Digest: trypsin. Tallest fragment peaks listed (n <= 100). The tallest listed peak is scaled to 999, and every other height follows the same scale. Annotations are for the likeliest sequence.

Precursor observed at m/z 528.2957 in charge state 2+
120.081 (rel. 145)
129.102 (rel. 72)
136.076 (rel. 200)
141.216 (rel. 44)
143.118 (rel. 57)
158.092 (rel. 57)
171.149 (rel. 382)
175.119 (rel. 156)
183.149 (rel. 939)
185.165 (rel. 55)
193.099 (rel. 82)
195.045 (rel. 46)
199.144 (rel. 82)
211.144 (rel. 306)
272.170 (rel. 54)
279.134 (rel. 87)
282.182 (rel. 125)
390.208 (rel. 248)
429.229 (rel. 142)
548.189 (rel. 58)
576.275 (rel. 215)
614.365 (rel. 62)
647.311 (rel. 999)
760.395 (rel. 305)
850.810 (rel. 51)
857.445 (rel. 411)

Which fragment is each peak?
175.12  y1 +R
390.21  y3 +QS
576.28  y5 +AD
647.31  y6 +A
760.40  y7 +I
857.45  y8 +P
429.23  y8^2+
199.14  b2 +VV
158.09  y1-17
171.15  a2
183.15  int PI-28
211.14  int PI
282.18  int PIA

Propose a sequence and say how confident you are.
VVPIAADQSR
P(correct): 0.99
Other contenders: none in contention

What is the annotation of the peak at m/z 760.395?
The peak at m/z 760.395 is assigned to y7, which represents the last 7 residues (IAADQSR), charge 1+.

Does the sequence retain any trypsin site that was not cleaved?
There are none.

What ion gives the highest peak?
m/z 647.311 is due to y6, that is, the last 6 residues (AADQSR), charge 1+.

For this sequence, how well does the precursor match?
Taking 528.2958 as the calculated m/z, the error equals -0.2 ppm.